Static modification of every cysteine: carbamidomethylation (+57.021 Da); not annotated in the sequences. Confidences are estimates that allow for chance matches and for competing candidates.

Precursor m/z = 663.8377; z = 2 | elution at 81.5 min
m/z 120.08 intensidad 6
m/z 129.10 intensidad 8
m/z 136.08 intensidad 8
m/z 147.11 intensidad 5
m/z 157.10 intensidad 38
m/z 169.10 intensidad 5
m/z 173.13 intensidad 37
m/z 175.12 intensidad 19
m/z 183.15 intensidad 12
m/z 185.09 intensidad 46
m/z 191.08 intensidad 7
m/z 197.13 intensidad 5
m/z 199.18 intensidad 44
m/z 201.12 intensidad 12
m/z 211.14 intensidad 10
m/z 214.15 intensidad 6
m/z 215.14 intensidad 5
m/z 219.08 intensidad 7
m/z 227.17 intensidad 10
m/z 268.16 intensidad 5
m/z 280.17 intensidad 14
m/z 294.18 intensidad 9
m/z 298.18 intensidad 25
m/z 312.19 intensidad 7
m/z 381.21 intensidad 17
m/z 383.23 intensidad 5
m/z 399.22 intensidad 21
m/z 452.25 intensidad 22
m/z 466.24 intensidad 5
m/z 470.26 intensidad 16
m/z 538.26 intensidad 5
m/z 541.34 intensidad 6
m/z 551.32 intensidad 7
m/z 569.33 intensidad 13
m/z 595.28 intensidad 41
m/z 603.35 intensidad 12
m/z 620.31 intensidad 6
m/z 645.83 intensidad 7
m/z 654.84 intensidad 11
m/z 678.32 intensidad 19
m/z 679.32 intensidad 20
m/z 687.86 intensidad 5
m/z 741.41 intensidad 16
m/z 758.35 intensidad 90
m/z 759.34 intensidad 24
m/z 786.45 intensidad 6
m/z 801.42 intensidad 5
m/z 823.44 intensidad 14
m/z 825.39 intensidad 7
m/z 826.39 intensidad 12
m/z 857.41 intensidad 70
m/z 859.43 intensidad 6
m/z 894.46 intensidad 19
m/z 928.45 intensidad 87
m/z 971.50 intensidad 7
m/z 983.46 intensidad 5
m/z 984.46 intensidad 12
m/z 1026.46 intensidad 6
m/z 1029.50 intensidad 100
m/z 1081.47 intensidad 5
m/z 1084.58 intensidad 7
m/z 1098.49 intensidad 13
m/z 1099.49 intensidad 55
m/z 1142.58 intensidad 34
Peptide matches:
- SPLTAVYGYAER, 0.99
Modifications: none
Molecular formula: C60H91N15O19
Calculated mass: 1325.6616 Da
Precursor mass error: -0.5 ppm
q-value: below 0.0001
Precursor neutral mass: 1325.661 Da
Residues whose order the peaks leave open: S1-P2, Y9-E11
Marked peaks: Imm-Y 136.08, a2+ 157.10, y1+ 175.12, int. PL-CO 183.15, b2+ 185.09, int. LT-H2O 197.13, int. PL 211.14, int. LT 215.14, b3-H2O+ 280.17, int. PLT-H2O 294.18, b3+ 298.18, int. PLT 312.19, b4-H2O+ 381.21, int. PLTA 383.23, b4+ 399.22, b5-H2O+ 452.25, b5+ 470.26, y4+ 538.26, a6+ 541.34, b6-H2O+ 551.32, b6+ 569.33, y5+ 595.28, prec-H2O++ 654.84, y6+ 758.35, y7+ 857.41, y8+ 928.45, y9+ 1029.50, y10+ 1142.58
Looks chimeric with: LIDGTFPDYQR, charge 2, m/z 662.83; its peaks: b2+ 227.17, y5+ 678.32, y6+ 825.39, y8+ 983.46, y9+ 1098.49

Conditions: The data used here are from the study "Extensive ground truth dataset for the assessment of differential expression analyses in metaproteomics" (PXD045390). Protein digestion was performed with trypsin. Note that the data were acquired on Orbitrap Exploris 480 with HCD fragmentation.